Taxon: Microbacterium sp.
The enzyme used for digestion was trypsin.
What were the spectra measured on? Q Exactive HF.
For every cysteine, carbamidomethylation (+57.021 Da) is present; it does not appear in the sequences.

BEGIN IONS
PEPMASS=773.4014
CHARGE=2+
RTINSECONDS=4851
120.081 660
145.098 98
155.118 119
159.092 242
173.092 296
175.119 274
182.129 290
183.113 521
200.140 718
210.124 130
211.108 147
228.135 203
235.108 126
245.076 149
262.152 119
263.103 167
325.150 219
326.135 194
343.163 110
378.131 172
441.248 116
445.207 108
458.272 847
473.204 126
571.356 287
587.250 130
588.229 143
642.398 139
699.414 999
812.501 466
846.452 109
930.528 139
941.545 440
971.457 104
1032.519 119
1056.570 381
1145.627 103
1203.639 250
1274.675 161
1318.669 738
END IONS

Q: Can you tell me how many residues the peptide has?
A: 14 amino acid residues.

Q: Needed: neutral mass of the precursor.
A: Multiplying (m/z − 1.00728) by 2 gives a neutral mass of 1544.788 Da.

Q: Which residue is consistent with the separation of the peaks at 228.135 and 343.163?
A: Here the gap is 115.028, a match for aspartate (D) with its residue mass of 115.027.

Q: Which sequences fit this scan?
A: QVDFDELGALPVSR - 0.99

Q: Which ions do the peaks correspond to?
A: y1 at 175.119 | y2 at 262.152 | y4 at 458.272 | y5 at 571.356 | y6 at 642.398 | y7 at 699.414 | y8 at 812.501 | y9 at 941.545 | y10 at 1056.570 | y11 at 1203.639 | y12 at 1318.669 | b2 at 228.135 | b3 at 343.163 | y4-NH3 at 441.248 | b2-H2O at 210.124 | b2-NH3 at 211.108 | b3-H2O at 325.150 | b3-NH3 at 326.135 | b4-NH3 at 473.204 | b5-H2O at 587.250 | b5-NH3 at 588.229 | a2 at 200.140 | int DF-CO at 235.108 | int DE at 245.076 | int DF at 263.103 | int DFD at 378.131 | imm(F) at 120.081